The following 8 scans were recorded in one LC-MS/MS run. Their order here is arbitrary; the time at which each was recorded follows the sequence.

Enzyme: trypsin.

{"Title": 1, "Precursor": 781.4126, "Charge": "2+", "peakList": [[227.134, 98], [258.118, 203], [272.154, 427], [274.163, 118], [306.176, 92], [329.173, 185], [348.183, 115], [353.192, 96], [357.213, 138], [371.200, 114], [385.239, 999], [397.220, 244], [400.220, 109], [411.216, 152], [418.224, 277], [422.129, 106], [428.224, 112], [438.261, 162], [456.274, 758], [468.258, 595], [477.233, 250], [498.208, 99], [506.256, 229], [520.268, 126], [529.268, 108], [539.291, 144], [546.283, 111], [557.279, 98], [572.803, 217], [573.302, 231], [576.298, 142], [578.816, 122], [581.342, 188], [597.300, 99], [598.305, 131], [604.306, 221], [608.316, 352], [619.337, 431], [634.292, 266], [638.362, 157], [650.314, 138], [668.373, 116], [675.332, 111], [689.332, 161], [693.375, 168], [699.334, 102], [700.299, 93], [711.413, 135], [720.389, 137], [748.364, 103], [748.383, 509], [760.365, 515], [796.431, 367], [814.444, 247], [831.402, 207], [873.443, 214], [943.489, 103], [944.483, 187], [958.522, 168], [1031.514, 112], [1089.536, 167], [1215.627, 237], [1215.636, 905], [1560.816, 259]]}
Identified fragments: 418.224 -> y5, 604.306 -> y6 +W, 814.444 -> y8 +PI, 943.489 -> y9 +E, 272.154 -> b3 +TAV, 385.239 -> b4 +I, 456.274 -> b5 +A, 619.337 -> b6 +Y, 748.383 -> b7 +E, 958.522 -> b9 +PI, 1215.636 -> b11 +WA, 329.173 -> y4-18, 400.220 -> y5-18, 796.431 -> y8-18, 438.261 -> b5-18, 720.389 -> a7, 397.220 -> PIW internal, 428.224 -> WAIG internal, 468.258 -> PIWA internal, 477.233 -> IAYE internal, 581.342 -> PIWAI internal, 638.362 -> PIWAIG internal
Plausible peptides:
1) TAVIAYEPIWAIGTG, 0.99
Recorded at 86.2 min

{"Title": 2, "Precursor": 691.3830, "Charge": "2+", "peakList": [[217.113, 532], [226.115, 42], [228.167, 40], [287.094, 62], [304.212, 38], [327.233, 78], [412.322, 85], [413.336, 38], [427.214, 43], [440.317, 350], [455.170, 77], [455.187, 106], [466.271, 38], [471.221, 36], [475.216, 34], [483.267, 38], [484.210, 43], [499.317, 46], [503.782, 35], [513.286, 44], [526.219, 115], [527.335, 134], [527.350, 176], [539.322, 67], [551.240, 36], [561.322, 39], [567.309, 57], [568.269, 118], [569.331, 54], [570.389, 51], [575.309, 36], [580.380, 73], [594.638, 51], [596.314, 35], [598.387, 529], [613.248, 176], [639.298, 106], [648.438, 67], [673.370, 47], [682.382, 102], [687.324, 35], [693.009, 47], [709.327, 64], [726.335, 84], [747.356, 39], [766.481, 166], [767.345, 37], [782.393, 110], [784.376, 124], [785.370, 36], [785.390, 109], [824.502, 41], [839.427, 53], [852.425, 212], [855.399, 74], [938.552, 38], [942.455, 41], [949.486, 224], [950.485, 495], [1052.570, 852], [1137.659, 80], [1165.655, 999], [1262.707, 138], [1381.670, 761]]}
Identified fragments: 217.113 -> y2 +PT, 687.324 -> y7, 784.376 -> y8 +P, 855.399 -> y9 +A, 942.455 -> y10 +S, 228.167 -> b2 +KV, 327.233 -> b3 +V, 440.317 -> b4 +I, 527.350 -> b5 +S, 598.387 -> b6 +A, 766.481 -> b8 +PA, 1052.570 -> b11 +GND, 1165.655 -> b12 +L, 1262.707 -> b13 +P, 427.214 -> y4-18, 767.345 -> y8-17, 580.380 -> b6-18, 412.322 -> a4, 570.389 -> a6, 1137.659 -> a12, 682.382 -> prec-18^2, 226.115 -> PAG internal, 287.094 -> GND internal, 455.187 -> PAGND internal, 568.269 -> PAGNDL internal
Plausible peptides:
1) KVVISAPAGNDLPT, 0.99
Recorded at 38.6 min

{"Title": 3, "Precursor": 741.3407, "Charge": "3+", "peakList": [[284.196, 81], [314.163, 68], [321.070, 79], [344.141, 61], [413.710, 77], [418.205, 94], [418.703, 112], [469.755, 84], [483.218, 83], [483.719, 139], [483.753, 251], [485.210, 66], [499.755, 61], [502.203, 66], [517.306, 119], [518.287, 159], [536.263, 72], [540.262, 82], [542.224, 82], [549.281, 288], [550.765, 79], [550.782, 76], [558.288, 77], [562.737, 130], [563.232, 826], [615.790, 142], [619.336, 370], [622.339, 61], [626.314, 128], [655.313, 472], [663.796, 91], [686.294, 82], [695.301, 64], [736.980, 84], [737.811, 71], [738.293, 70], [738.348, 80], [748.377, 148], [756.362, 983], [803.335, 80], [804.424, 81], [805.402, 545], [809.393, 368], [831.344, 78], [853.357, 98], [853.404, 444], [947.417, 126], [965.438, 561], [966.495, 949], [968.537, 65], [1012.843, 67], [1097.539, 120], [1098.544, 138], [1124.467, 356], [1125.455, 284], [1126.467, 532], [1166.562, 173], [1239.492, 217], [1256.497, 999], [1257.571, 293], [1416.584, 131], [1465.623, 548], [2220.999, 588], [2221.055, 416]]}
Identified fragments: 518.287 -> y4, 619.336 -> y5 +T, 748.377 -> y6 +E, 805.402 -> y7 +G, 965.438 -> y8 +C[Carbamidomethyl], 483.218 -> y8^2, 1125.455 -> y9 +C[Carbamidomethyl], 563.232 -> y9^2, 1256.497 -> y10 +M, 485.210 -> b4, 542.224 -> b5 +G, 655.313 -> b6 +I, 756.362 -> b7 +T, 853.404 -> b8 +P, 966.495 -> b9 +I, 483.753 -> b9^2, 1097.539 -> b10 +M, 1257.571 -> b11 +C[Carbamidomethyl], 737.811 -> b13^2 +C[Carbamidomethyl]G, 947.417 -> y8-18, 738.348 -> b7-18, 418.205 -> b8-18^2, 540.262 -> b10-18^2, 1098.544 -> b10 iso1
Plausible peptides:
1) AFEHGITPIMC[Carbamidomethyl]C[Carbamidomethyl]GETLTQ[Deamidated]R, 0.95
Recorded at 49.9 min

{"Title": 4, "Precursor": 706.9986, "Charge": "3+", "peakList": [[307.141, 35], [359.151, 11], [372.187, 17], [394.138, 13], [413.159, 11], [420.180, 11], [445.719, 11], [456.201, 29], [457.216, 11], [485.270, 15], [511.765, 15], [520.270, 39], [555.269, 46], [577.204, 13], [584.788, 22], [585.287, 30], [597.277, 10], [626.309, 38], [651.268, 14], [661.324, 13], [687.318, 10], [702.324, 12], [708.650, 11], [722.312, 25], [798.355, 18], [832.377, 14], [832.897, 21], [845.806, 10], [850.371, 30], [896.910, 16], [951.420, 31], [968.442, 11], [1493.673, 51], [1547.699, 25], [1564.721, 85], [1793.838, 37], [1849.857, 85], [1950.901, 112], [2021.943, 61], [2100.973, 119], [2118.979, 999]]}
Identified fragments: 307.141 -> y2 +C[Carbamidomethyl]K, 651.268 -> y5 +EQS, 722.312 -> y6 +A, 850.371 -> y7 +Q, 951.420 -> y8 +T, 597.277 -> y10^2 +IE, 661.324 -> y11^2 +K, 1493.673 -> y13 +GD, 1564.721 -> y14 +A, 896.910 -> y16^2 +EV, 1849.857 -> y17 +G, 1950.901 -> y18 +T, 2021.943 -> y19 +A, 456.201 -> b5, 555.269 -> b6 +V, 626.309 -> b7 +A, 798.355 -> b9 +GD, 520.270 -> b11^2 +KI, 584.788 -> b12^2 +E, 832.377 -> y7-18, 1547.699 -> y14-17, 511.765 -> b11-17^2, 2118.979 -> prec, 359.151 -> ETQ internal, 372.187 -> AGDK internal, 585.287 -> b12^2 iso1
Plausible peptides:
1) PATGEVAGDKIETQAEQSC[Carbamidomethyl]K, 0.99
Recorded at 16.2 min

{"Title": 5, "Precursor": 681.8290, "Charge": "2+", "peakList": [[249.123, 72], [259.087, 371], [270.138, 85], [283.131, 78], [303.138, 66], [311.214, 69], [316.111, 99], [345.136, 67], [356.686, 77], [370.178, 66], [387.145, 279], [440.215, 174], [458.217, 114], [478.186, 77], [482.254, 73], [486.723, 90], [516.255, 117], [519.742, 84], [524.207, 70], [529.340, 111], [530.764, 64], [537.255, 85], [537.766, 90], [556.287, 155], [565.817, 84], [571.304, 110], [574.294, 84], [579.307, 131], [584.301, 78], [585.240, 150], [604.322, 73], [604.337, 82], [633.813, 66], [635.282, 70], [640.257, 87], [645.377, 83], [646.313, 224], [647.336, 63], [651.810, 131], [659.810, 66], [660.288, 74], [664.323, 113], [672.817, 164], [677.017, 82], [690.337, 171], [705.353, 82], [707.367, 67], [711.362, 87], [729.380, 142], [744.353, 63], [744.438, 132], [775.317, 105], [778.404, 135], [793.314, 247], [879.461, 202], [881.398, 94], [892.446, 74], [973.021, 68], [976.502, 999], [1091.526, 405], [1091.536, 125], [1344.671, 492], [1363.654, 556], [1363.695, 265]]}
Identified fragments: 579.307 -> y5, 707.367 -> y6 +Q, 778.404 -> y7 +A, 879.461 -> y8 +T, 976.502 -> y9 +P, 1091.536 -> y10 +D, 646.313 -> y12^2 +AE, 387.145 -> b4, 585.240 -> b6 +PT, 690.337 -> y6-17, 537.255 -> y10-18^2, 537.766 -> y10-17^2, 672.817 -> prec-18^2, 316.111 -> AED internal
Plausible peptides:
1) AAEDPTAQFDGLK, 0.99
Recorded at 35.5 min

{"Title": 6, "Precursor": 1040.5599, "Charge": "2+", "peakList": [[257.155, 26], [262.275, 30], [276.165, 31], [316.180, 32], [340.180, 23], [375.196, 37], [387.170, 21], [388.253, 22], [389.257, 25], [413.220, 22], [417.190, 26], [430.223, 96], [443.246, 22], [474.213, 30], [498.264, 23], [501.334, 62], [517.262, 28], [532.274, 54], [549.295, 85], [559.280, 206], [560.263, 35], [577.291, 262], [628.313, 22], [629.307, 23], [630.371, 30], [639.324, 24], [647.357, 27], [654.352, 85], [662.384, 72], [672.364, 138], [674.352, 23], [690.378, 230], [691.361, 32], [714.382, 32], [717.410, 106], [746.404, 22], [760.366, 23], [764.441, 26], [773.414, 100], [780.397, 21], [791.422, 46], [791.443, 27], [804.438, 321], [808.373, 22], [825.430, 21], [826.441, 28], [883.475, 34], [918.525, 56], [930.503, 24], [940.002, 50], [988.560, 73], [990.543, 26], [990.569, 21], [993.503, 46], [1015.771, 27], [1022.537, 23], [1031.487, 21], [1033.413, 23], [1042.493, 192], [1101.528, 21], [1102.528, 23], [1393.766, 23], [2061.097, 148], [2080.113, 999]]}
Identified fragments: 388.253 -> y3 +IQK, 501.334 -> y4 +L, 630.371 -> y5 +E, 717.410 -> y6 +S, 804.438 -> y7 +S, 988.560 -> y9 +AI, 316.180 -> b3 +TTL, 430.223 -> b4 +N, 577.291 -> b5 +F, 690.378 -> b6 +I, 791.422 -> b7 +T, 930.503 -> y17-18^2, 559.280 -> b5-18, 560.263 -> b5-17, 672.364 -> b6-18, 773.414 -> b7-18, 549.295 -> a5, 662.384 -> a6, 375.196 -> LNF internal, 443.246 -> SELI internal
Plausible peptides:
1) TTLNFITSDVAISSELIQK, 0.99
Recorded at 81.7 min

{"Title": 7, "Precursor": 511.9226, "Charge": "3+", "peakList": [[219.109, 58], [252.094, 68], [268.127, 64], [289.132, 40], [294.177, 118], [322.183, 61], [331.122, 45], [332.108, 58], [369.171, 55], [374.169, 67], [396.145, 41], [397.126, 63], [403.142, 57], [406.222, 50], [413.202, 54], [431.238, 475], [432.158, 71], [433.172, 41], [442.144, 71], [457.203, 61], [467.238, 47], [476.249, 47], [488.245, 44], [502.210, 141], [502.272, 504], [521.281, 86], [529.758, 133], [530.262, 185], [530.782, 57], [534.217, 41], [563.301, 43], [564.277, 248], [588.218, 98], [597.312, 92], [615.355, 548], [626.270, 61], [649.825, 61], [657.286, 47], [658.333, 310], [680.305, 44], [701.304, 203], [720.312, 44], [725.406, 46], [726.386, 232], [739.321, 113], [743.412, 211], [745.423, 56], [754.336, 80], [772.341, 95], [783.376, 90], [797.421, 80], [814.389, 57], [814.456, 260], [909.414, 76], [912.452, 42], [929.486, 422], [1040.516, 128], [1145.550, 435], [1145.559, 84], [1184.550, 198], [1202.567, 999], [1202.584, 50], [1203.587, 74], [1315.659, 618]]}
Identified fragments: 294.177 -> y2 +FK, 431.238 -> y3 +H, 502.272 -> y4 +A, 615.355 -> y5 +L, 743.412 -> y6 +Q, 814.456 -> y7 +A, 929.486 -> y8 +D, 529.758 -> y9^2 +E, 1145.559 -> y10 +S, 1202.584 -> y11 +G, 1315.659 -> y12 +L, 658.333 -> y12^2, 488.245 -> y13^3 +F, 219.109 -> b2 +AF, 476.249 -> b5 +LGS, 720.312 -> b7 +ED, 726.386 -> y6-17, 797.421 -> y7-17, 912.452 -> y8-17, 1040.516 -> y9-18, 564.277 -> y10-18^2, 1184.550 -> y11-18, 649.825 -> y12-17^2, 322.183 -> LAH internal, 332.108 -> SED internal, 403.142 -> SEDA internal, 1203.587 -> y11 iso1
Plausible peptides:
1) AFLGSEDAQLAHFK, 0.99
Recorded at 43.2 min

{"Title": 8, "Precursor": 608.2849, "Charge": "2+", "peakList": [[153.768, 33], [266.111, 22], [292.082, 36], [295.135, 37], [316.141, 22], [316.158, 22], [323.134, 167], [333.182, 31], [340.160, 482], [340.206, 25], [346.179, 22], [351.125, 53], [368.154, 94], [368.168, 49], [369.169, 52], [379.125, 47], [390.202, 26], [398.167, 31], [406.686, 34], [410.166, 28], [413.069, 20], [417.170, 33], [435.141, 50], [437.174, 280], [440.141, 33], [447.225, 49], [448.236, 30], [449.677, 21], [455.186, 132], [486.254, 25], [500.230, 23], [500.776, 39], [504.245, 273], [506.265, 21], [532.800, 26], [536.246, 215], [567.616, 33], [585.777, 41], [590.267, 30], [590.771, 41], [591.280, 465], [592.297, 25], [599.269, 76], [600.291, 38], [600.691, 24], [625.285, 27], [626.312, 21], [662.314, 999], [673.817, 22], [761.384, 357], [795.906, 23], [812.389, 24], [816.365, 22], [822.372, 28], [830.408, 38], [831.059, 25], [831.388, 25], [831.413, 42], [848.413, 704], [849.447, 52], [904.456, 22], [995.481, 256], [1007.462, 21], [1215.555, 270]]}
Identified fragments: 333.182 -> y3 +TGR, 390.202 -> y4 +G, 447.225 -> y5 +G, 504.245 -> y6 +G, 591.280 -> y7 +S, 662.314 -> y8 +A, 761.384 -> y9 +V, 848.413 -> y10 +S, 995.481 -> y11 +F, 368.154 -> b2 +[Carbamidomethyl]-YF, 455.186 -> b3 +S, 625.285 -> b5 +VA, 316.158 -> y3-17, 830.408 -> y10-18, 831.388 -> y10-17, 437.174 -> b3-18, 536.246 -> b4-18, 340.160 -> a2, 1215.555 -> prec
Plausible peptides:
1) [Carbamidomethyl]-YFSVASGGGTGR, 0.85
Recorded at 19.4 min